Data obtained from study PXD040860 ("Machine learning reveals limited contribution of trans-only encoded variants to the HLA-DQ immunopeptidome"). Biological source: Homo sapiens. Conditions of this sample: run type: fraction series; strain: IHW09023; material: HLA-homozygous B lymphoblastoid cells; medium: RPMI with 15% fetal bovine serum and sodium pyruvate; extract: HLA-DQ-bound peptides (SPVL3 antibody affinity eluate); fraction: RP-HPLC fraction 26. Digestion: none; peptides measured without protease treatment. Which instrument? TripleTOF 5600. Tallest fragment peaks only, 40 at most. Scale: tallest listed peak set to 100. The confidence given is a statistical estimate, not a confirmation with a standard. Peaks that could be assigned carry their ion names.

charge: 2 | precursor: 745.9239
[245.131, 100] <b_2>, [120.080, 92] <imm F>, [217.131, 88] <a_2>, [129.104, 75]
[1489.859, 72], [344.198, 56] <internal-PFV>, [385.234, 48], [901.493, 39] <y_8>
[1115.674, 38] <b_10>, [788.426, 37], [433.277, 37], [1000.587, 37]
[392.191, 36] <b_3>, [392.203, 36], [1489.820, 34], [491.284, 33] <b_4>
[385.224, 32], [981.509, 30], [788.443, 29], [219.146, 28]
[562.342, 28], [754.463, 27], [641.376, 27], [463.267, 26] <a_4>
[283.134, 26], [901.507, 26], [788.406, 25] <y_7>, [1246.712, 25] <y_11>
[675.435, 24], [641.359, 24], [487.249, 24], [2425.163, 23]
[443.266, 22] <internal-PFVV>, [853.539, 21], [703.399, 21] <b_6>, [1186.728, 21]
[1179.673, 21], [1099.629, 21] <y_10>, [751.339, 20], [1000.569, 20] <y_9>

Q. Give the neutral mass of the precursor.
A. 1489.833 Da, from (m/z − 1.00728) × 2.

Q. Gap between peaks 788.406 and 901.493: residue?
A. The peaks are 113.087 apart, matching leucine or isoleucine (L/I) with residue mass 113.084.

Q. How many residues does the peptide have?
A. The peptide has 13 residues.

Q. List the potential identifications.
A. FPFVVLGNKIDLE
ID confidence: 0.99

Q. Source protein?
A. Ras-related protein Rab-7a (RAB7A, P51149), residues 118 to 130.

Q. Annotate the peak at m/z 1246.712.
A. m/z 1246.712 is assigned as y_11, that is, the last 11 residues (FVVLGNKIDLE), charge 1+.

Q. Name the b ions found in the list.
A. b2, b3, b4, b6 and b10.